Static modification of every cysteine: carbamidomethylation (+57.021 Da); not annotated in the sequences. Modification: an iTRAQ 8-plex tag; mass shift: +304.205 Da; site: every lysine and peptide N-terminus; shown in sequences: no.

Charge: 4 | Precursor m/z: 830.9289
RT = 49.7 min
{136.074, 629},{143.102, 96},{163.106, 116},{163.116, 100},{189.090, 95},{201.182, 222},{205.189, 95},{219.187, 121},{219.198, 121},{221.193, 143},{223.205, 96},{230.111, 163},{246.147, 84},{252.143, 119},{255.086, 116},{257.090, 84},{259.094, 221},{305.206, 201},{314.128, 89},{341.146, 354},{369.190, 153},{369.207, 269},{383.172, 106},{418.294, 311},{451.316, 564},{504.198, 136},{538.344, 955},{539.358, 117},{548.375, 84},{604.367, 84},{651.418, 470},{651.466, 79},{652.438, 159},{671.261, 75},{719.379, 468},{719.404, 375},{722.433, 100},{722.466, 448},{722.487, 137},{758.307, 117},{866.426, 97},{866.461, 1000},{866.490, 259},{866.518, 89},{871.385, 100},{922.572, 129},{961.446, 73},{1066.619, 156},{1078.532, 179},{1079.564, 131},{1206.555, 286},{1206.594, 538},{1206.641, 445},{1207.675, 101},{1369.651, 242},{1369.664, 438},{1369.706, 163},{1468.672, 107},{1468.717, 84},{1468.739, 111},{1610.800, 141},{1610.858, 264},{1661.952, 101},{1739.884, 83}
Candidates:
1. LWDFPDQYVIEPTDGSSGSSLAISK (near certain)
Error: -6.3 ppm; Cleavages seen: 16 of 24; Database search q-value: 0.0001; From protein: SAC domain-containing protein (Ahy_Scaffold1g107201, A0A444WUZ4); Precursor neutral mass: 3319.686 Da
Peak labels: 451.32: y1, 538.34: y2, 651.42: y3, 722.47: y4, 922.57: y6, 1066.62: y8, 1610.86: y14, 1739.88: y15, 418.29: b1, 604.37: b2, 719.40: b3, 866.46: b4, 1078.53: b6, 1206.59: b7, 1369.66: b8, 1468.74: b9, 341.15: internal PDQ, 136.07: immonium Y

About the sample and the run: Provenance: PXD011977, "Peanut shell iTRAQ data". The analysed material came from Arachis hypogaea. Sample conditions: run type: fraction series; material: shell; extract: high-pH reversed-phase peptide fraction; itraq channels: mixed treatment conditions. Cleaved with trypsin. The instrument was TripleTOF 5600.